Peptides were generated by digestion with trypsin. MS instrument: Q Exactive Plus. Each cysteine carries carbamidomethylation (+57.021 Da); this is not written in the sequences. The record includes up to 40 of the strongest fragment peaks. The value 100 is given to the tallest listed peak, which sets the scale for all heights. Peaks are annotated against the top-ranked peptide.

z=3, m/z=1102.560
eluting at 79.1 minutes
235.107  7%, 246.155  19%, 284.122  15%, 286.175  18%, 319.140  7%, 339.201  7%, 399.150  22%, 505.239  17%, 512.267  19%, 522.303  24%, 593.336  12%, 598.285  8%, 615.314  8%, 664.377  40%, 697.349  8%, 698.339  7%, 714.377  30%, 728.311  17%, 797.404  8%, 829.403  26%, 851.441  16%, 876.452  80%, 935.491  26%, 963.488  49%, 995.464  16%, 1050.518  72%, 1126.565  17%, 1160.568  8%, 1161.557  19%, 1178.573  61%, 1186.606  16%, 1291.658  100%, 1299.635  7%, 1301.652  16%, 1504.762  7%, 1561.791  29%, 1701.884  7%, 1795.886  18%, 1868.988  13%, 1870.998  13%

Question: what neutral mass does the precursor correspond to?
The neutral mass is 3304.658 Da, from (m/z − 1.00728) × 3.

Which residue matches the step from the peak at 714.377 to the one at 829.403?
Difference 115.026, in line with aspartate (D) (residue mass 115.027).

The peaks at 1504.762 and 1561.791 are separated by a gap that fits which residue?
The distance between the peaks is 57.029, which fits the residue mass of glycine (G), 57.021.

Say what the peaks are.
235.11 → internal-SF
246.16 → y2+
284.12 → internal-PDA
286.18 → b3+
319.14 → internal-FGN
339.20 → b4-H2O+
512.27 → internal-PSLVD
522.30 → y4+
593.34 → y5+
598.29 → b7-NH3+
615.31 → b7+
664.38 → y6+
697.35 → b8-NH3+
714.38 → b8+
829.40 → b9+
876.45 → y8+
963.49 → y9+
995.46 → b11-H2O+
1050.52 → y10+
1126.57 → b12+
1160.57 → y11-H2O+
1161.56 → y11-NH3+
1178.57 → y11+
1291.66 → y12+
1504.76 → y14+
1561.79 → y15+
1795.89 → y17+

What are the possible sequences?
TALASGNVDPSLVDAVSFGNVIQSSPDAAYLAR
Probability: 99%

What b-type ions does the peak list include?
b3, b7, b8, b9 and b12.

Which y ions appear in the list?
y2, y4, y5, y6, y8, y9, y10, y11, y12, y14, y15 and y17.